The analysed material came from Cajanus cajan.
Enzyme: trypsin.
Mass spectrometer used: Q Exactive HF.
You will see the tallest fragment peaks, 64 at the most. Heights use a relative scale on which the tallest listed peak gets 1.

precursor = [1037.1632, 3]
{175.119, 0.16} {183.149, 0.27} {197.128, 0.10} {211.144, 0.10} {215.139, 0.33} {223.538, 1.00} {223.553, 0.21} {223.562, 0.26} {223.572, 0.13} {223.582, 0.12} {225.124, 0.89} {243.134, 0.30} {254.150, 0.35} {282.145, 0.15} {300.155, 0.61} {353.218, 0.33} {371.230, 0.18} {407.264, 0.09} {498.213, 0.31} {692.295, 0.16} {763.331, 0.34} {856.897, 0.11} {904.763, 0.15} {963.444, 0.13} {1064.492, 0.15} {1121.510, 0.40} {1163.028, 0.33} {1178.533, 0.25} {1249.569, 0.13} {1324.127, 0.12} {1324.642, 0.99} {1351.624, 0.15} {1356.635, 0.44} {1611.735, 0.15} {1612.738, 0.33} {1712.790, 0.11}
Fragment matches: 175.119 is y1; 498.213 is y3; 692.295 is y4; 763.331 is y5; 963.444 is y7; 1064.492 is y8; 1178.533 is y9; 1249.569 is y10; 1611.735 is y14; 1712.790 is y15; 856.897 is y15^2; 243.134 is b2; 300.155 is b3; 225.124 is b2-H2O; 282.145 is b3-H2O; 215.139 is a2; 183.149 is internal PI-CO; 197.128 is internal VP; 211.144 is internal PI; 254.150 is internal GVP
Sequence: ELGVPIIM(+15.99)HDYLTGGFTANTSLAH(+57.02)YC(+57.02)R
Estimated probability: 40%